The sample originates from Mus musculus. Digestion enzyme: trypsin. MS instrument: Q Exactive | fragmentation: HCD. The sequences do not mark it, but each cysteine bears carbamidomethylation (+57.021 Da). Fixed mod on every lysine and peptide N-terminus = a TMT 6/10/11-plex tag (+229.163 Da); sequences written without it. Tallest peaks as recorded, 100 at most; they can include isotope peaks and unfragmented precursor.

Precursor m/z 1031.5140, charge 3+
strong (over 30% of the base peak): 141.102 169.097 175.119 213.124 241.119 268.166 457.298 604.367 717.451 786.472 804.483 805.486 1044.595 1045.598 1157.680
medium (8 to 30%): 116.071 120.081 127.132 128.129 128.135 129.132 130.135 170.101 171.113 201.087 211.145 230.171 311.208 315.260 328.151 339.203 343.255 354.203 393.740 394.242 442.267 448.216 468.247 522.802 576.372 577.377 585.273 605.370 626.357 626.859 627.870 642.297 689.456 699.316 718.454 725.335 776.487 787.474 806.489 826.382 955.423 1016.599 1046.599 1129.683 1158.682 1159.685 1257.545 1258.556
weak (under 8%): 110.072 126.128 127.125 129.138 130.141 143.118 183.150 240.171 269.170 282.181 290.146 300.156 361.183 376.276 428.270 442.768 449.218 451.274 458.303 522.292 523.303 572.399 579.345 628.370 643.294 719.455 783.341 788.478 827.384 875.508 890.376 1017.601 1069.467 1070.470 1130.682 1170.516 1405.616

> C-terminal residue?
R, arginine.

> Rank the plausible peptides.
LNFLSPE[Methyl]LPAVAEFSTNETM[Oxidation]GHSADR
Posterior probability: 0.90

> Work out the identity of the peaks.
804.483 [b5], 169.097 [internal-PA], 786.472 [b5-H2O], 604.367 [b3], 1044.595 [b7], 717.451 [b4], 805.486 [b5 13C], 241.119 [internal-PE[Methyl]], 141.102 [internal-PA-CO], 268.166 [internal-PAV], 175.119 [y1], 1157.680 [b8], 1045.598 [b7 13C], 213.124 [internal-PE[Methyl]-CO], 457.298 [b2], 230.171 [intact tag], 787.474 [b5-H2O 13C], 1158.682 [b8 13C], 448.216 [y4], 120.081 [Imm-F], 718.454 [b4 13C], 576.372 [a3], 605.370 [b3 13C], 343.255 [b1], 642.297 [y6], 826.382 [y8-CH4SO], 339.203 [internal-PAVA], 354.203 [internal-PE[Methyl]L], 1046.599 [b7 13C2], 468.247 [internal-PAVAE], 1016.599 [a7], 1257.545 [y12-CH4SO], 689.456 [a4], 806.489 [b5 13C2], 1159.685 [b8 13C2], 725.335 [y7-CH4SO], 128.135 [tag reporter], 171.113 [internal-AV], 130.135 [tag reporter], 1258.556 [y12-CH4SO 13C], 127.132 [tag reporter], 211.145 [internal-LP], 201.087 [internal-AE], 328.151 [internal-SPE[Methyl]], 128.129 [tag reporter], 1129.683 [a8], 315.260 [a1], 776.487 [a5], 577.377 [a3 13C], 585.273 [y5], 170.101 [internal-PA 13C], 955.423 [y9-CH4SO], 129.132 [tag reporter], 1017.601 [a7 13C], 130.141 [tag reporter], 827.384 [y8-CH4SO 13C], 361.183 [y3], 127.125 [tag reporter], 282.181 [internal-LPA], 788.478 [b5-H2O 13C2], 110.072 [Imm-H], 1130.682 [a8 13C], 129.138 [tag reporter], 458.303 [b2 13C], 449.218 [y4 13C], 1170.516 [y11-CH4SO], 126.128 [tag reporter], 1070.470 [y10-CH4SO 13C], 643.294 [y6 13C], 143.118 [internal-AV-CO], 269.170 [internal-PAV 13C], 1069.467 [y10-CH4SO], 300.156 [internal-VAE], 522.292 [internal-PE[Methyl]LPA], 290.146 [y2], 890.376 [y8], 183.150 [internal-LP-CO], 719.455 [b4 13C2]